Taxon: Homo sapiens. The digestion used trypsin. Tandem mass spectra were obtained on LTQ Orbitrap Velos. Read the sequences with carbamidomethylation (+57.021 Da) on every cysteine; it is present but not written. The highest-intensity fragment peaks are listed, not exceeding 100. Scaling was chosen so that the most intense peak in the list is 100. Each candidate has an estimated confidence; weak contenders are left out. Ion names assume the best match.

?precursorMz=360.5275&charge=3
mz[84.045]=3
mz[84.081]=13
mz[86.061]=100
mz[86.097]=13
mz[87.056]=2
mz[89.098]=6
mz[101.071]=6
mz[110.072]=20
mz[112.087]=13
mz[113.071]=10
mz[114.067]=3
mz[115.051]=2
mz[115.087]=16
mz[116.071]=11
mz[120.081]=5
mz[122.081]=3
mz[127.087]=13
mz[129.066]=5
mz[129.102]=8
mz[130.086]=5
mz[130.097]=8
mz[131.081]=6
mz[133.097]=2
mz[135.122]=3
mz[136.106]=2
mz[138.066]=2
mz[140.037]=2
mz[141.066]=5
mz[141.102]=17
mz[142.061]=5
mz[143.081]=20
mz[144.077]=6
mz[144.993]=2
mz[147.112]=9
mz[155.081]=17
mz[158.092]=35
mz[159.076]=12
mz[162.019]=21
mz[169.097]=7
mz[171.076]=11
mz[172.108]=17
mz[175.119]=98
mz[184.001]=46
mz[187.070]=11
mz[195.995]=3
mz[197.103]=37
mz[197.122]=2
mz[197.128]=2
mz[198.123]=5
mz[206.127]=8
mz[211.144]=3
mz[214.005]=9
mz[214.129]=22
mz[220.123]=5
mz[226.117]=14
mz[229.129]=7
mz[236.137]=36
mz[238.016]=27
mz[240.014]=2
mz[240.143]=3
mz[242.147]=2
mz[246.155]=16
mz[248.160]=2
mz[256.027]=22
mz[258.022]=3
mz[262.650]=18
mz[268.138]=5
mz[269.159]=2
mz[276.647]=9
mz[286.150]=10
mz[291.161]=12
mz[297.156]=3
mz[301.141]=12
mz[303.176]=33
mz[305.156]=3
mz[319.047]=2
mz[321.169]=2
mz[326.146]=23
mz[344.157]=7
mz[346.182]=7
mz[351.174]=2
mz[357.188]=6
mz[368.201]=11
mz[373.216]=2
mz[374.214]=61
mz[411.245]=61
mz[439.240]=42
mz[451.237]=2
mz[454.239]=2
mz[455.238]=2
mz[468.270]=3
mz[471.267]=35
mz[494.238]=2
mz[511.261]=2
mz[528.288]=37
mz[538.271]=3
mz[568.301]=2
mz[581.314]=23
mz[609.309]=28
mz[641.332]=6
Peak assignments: 175.12: y1, 246.16: y2, 303.18: y3, 374.21: y4, 471.27: y5, 236.14: y5^2, 528.29: y6, 641.33: y7, 321.17: y7^2, 214.13: b2, 368.20: b4, 439.24: b5, 220.12: b5^2, 276.65: b6^2, 609.31: b7, 305.16: b7^2, 158.09: y1-NH3, 229.13: y2-NH3, 286.15: y3-NH3, 357.19: y4-NH3, 454.24: y5-NH3, 511.26: y6-NH3, 197.10: b2-NH3, 351.17: b4-NH3, 411.25: a5, 581.31: a7, 101.07: GA-CO internal, 127.09: PG-CO internal, 129.07: GA internal, 141.10: PA-CO internal, 143.08: P(+15.99)G-CO internal, 155.08: PG internal, 169.10: PA internal, 171.08: P(+15.99)G internal, 226.12: PGA internal, 297.16: PAGA internal, 112.09: immonium R-NH3
Top hit: GRPGAP(+15.99)GPAGAR
Confidence in the match: 0.90
Competing matches: none
Chemical formula: C44H74N18O14 | Calculated mass: 1078.5632 Da | Precursor mass error: -2.3 ppm | Explained intensity: 57% | Backbone bonds with an ion: 9 of 11 | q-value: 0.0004 | From protein: Collagen alpha-1(I) chain (COL1A1, P02452) | Position in protein: 311-322 | Organism: Homo sapiens | Stretches of unproven order: G1-R2, P3-G4